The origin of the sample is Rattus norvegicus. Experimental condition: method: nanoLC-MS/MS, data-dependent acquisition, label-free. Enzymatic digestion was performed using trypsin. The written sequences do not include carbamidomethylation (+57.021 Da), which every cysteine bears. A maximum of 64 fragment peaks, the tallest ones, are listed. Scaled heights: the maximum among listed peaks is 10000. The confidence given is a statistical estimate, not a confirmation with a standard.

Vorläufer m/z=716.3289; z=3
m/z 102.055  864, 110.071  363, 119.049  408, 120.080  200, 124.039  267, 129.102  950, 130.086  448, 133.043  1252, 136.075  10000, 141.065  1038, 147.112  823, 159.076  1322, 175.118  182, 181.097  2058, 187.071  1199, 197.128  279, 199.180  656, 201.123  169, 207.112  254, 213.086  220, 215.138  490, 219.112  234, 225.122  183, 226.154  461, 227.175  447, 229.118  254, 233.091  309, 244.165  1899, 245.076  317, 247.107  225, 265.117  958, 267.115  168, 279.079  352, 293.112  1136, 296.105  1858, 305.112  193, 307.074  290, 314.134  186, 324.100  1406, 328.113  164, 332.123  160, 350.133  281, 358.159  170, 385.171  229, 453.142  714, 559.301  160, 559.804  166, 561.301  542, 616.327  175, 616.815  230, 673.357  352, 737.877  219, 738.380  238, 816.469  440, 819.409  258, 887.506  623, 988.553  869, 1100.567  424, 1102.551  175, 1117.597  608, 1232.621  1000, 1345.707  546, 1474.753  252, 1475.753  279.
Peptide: GEYCYELDETAVRPGYPK (firm)
Modified residues: only the fixed ones
Chemical formula: C95H139N23O32S
Explained intensity: 78%
Cleavages seen: 13 of 17
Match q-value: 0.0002
Protein: Aa1018 (Vtn, Q7TQ11)
Protein's organism: Rattus norvegicus
Order not shown by the fragments: G1-E2, V12-R13, P14-Y16
Explained peaks: Imm-Y (136.075); y(2) (244.165); internal YC-CO (296.105); internal YC (324.100); a(2) (159.076); Imm-C(cam) (133.043); b(2) (187.071); internal EY (293.112); y(11) (1232.621); internal EY-CO (265.117); y(1)-H2O (129.102); y(9) (988.553); Imm-E (102.055); y(1) (147.112); internal EYC (453.142); y(8) (887.506); y(10) (1117.597); y(12) (1345.707); y(5) (561.301); y(2)-H2O (226.154); y(1)-NH3 (130.086); y(7) (816.469); y(10)-NH3 (1100.567); y(12)^2 (673.357); internal DE (245.076); b(3) (350.133); y(13) iso1 (1475.753); y(14)^2 (819.409); internal LD (229.118); y(13) (1474.753); y(13)^2 iso1 (738.380); y(11)^2 (616.815); y(13)^2 (737.877); internal ELD (358.159); internal LD-CO (201.123); y(10)^2 iso1 (559.804); b(3)-H2O (332.123); y(10)^2 (559.301)